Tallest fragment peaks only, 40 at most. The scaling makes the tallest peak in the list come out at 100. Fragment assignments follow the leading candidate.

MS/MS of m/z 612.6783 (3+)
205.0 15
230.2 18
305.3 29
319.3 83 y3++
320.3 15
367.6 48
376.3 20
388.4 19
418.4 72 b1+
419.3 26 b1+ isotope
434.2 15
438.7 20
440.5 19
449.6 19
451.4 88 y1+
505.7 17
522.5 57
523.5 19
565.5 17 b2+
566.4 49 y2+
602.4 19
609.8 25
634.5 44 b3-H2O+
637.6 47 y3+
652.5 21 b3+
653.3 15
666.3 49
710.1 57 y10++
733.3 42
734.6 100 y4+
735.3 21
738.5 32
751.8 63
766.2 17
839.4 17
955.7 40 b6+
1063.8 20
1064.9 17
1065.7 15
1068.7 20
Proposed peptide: (tmtpro)-IFSVM(ox)GFPADK(tmtpro) 0.99
Monoisotopic mass: 1835.0148 Da
Precursor mass error: -1.0 ppm
Bonds covered: 8 of 10
Protein match: Cyclin-dependent kinase 19 (Cdk19, Q8BWD8)
Protein's organism: Mus musculus
Residues the ladder does not order: V4-G6

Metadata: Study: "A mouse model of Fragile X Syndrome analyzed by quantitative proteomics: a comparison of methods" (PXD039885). Organism: Mus musculus. The study compares seven quantitative proteomics strategies (label-free DDA, BoxCar, DIA, and several TMTpro methods including MS2, SPS-MS3, real-time search and complementary ion quantification) on cerebellum from wild type and Fmr1 knockout mice, a model of Fragile X Syndrome. Four biological replicates per genotype, each pooled from three mice, were prepared. In TMT runs all samples of both genotypes are multiplexed in one run. Protein cleavage by trypsin. Recorded with HCD fragmentation (instrument: Orbitrap Eclipse). Fragments were measured at unit resolution, so match them within 0.5 m/z.